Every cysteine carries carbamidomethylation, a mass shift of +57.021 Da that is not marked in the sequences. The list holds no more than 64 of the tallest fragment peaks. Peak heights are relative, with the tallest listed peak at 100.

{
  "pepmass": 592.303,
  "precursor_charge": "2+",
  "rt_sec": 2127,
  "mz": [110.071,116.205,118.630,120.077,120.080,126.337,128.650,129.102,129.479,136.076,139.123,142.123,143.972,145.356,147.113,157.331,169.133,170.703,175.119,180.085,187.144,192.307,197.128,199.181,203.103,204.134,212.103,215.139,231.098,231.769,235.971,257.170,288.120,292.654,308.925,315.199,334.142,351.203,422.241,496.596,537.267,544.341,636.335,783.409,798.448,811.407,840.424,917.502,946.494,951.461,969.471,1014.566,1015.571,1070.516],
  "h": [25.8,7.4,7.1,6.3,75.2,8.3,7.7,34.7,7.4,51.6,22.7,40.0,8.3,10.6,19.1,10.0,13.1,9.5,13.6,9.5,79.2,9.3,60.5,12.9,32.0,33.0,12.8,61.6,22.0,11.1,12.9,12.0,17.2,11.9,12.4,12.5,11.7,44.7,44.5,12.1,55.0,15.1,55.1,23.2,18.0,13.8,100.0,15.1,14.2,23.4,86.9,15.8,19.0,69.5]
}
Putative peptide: ITEGFVDAFGK, 0.99
Molecular formula: C55H82N12O17
Calculated mass: 1182.5921 Da
Share of listed intensity explained: 66%
Cleavages seen: 10 of 10
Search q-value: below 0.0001
From protein: Dehydrogenase, E1 component (Fjoh_2840, A5FG15)
Position in protein: 377-387
Order taken from the database: none
Assigned peaks: y1 (147.113); y2 (204.134); y3 (351.203); y4 (422.241); y5 (537.267); y6 (636.335); y7 (783.409); y8 (840.424); y9 (969.471); y10 (1070.516); b2 (215.139); y1-H2O (129.102); y9-H2O (951.461); b2-H2O (197.128); a2 (187.144); internal TE-CO (203.103); internal TE (231.098); internal TEG (288.120); internal EGF (334.142); F immonium (120.080)

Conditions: Taxonomy: Flavobacterium johnsoniae UW101. Sample details: strain: UW101; extract: SDS-PAGE gel bands, trypsin digest. The peptides come from proteins digested with trypsin. Spectra were acquired on Orbitrap Fusion Lumos.